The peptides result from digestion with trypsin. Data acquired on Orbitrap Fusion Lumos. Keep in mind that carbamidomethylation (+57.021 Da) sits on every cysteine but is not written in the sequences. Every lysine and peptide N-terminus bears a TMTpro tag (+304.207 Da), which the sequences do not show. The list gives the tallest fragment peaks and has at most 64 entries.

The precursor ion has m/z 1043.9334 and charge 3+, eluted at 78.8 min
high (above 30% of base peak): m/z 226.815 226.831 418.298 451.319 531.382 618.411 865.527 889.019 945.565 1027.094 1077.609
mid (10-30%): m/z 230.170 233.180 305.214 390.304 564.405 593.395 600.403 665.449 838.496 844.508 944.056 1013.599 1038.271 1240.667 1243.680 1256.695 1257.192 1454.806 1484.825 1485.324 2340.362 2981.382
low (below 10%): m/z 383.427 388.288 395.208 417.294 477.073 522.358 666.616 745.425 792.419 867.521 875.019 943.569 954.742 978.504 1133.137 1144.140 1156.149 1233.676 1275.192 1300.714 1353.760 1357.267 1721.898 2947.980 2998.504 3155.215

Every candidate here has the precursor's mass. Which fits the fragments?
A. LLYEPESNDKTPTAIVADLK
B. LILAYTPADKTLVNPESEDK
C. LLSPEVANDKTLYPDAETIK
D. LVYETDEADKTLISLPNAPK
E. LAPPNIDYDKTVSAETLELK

C, which is LLSPEVANDKTLYPDAETIK.

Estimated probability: 0.99
Identified fragments: 451.319 y1, 564.405 y2, 665.449 y3, 865.527 y5, 1077.609 y7, 1240.667 y8, 1353.760 y9, 1454.806 y10, 944.056 y11++, 1256.695 y17++, 418.298 b1, 531.382 b2, 618.411 b3, 844.508 b5, 943.569 b6, 1243.680 b9, 838.496 b10++, 889.019 b11++, 945.565 b12++, 1027.094 b13++, 1133.137 b15++, 600.403 b3-H2O, 1275.192 b18-NH3++, 390.304 a1, 1038.271 precursor-NH3+++, 305.214 tag ion, 1257.192 y17++ M+1